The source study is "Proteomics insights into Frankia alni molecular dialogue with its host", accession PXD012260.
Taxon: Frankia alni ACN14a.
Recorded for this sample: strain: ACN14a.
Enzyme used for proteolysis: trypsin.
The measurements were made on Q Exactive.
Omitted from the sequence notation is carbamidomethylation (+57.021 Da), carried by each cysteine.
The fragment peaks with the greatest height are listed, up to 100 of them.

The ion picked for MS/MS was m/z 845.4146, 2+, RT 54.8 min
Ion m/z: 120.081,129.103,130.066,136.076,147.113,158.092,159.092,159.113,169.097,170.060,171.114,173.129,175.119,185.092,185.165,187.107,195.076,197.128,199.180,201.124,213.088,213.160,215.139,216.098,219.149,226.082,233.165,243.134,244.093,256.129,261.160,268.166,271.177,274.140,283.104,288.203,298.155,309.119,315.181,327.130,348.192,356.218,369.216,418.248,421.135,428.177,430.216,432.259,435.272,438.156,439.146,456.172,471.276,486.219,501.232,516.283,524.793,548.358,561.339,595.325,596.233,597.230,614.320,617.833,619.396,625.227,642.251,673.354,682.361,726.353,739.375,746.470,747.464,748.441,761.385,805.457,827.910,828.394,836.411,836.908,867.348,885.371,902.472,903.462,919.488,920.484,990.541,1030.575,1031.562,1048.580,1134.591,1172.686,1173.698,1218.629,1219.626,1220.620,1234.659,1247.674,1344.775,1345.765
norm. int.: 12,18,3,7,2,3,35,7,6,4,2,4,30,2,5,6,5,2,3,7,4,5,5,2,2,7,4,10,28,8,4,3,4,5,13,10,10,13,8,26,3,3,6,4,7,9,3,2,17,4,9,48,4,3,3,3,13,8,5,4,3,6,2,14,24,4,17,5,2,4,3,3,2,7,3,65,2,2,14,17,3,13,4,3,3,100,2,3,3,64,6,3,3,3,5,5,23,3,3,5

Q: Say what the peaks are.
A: 175.119 -> y(1); 288.203 -> y(2); 435.272 -> y(3); 548.358 -> y(4); 619.396 -> y(5); 748.441 -> y(6); 805.457 -> y(7); 920.484 -> y(8); 1048.580 -> y(9); 524.793 -> y(9)^2; 1234.659 -> y(10); 617.833 -> y(10)^2; 682.361 -> y(11)^2; 739.375 -> y(12)^2; 213.088 -> b(2); 327.130 -> b(3); 456.172 -> b(4); 642.251 -> b(5); 885.371 -> b(7); 158.092 -> y(1)-17; 271.177 -> y(2)-17; 418.248 -> y(3)-17; 902.472 -> y(8)-18; 903.462 -> y(8)-17; 1030.575 -> y(9)-18; 1031.562 -> y(9)-17; 516.283 -> y(9)-17^2; 673.354 -> y(11)-18^2; 195.076 -> b(2)-18; 309.119 -> b(3)-18; 439.146 -> b(4)-17; 625.227 -> b(5)-17; 185.092 -> a(2); 428.177 -> a(4); 836.411 -> precursor-18^2; 836.908 -> precursor-17^2; 216.098 -> internal TN; 226.082 -> internal NE-18; 233.165 -> internal LF-28; 244.093 -> internal NE; 261.160 -> internal LF; 315.181 -> internal WK; 120.081 -> imm(F); 159.092 -> imm(W)

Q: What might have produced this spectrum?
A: (pyro)-QTNEWKDGEALFLR [almost certain]